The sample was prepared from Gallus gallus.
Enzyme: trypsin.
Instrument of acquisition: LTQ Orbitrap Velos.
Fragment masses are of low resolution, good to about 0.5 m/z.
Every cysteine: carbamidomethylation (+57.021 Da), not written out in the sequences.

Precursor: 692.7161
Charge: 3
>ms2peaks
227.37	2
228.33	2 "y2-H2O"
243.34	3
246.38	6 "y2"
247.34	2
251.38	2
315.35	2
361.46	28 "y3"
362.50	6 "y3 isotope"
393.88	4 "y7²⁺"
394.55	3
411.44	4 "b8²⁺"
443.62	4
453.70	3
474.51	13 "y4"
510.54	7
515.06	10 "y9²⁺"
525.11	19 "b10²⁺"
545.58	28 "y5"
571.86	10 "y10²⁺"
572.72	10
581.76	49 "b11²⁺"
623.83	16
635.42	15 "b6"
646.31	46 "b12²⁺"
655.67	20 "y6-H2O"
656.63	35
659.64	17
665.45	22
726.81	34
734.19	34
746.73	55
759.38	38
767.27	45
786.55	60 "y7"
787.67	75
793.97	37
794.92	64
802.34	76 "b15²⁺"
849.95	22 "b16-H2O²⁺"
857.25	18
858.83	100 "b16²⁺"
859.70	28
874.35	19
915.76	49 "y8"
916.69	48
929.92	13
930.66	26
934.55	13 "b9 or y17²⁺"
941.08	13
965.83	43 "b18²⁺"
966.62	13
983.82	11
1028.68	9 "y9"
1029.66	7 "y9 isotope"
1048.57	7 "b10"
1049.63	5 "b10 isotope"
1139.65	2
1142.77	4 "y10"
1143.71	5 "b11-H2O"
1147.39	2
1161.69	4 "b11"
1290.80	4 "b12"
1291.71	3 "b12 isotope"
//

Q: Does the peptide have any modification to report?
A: No, nothing to report.

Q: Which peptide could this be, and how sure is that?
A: AHLALEEGLNLEIQALDVK
Confidence in the match: near certain

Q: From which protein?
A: DNA helicase (ATRX, A0A8V0YT68), residues 412 to 430 (shared; other genes: 1).

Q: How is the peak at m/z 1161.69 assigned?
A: The peak at m/z 1161.69 comes from b11, that is, the first 11 residues (AHLALEEGLNL), charge 1+.